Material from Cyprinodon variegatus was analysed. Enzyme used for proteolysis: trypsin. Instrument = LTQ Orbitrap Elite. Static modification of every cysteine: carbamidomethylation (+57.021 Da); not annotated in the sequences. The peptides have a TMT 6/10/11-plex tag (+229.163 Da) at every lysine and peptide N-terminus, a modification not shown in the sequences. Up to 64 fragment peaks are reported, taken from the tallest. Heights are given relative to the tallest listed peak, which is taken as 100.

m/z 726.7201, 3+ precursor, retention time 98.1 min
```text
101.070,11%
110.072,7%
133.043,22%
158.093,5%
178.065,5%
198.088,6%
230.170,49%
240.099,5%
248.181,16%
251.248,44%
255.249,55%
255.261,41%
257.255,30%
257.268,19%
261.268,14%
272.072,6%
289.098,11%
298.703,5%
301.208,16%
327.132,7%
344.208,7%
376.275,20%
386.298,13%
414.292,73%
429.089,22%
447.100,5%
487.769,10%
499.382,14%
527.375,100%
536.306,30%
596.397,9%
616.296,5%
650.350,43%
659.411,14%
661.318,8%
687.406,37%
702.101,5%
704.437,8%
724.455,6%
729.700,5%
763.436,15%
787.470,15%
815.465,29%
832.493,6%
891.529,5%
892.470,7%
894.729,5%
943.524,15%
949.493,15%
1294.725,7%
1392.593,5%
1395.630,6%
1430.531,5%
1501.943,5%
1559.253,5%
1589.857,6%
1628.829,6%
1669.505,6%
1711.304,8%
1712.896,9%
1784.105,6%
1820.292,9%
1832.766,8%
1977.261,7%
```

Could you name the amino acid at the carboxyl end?
That is lysine (K).

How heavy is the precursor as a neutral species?
The value is 2177.138 Da, the product of (m/z − 1.00728) and 3.

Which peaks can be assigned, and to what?
101.07 Imm-Q | 133.04 Imm-C(cam) | 230.17 cleaved tag | 289.10 internal-CQ | 301.21 b1 | 376.28 y1 | 386.30 a2 | 414.29 b2 | 499.38 a3 | 527.38 b3 | 536.31 y2 | 650.35 y3 | 659.41 a4 | 687.41 b4 | 763.44 y4 | 787.47 a5 | 815.47 b5 | 892.47 y5 | 943.52 b6 | 949.49 y6

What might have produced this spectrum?
ALICQQTNAGELNCK (prob. 0.99)

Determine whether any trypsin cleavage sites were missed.
None present.

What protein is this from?
inorganic diphosphatase (A0A3Q2E7E2), residues 263 to 277.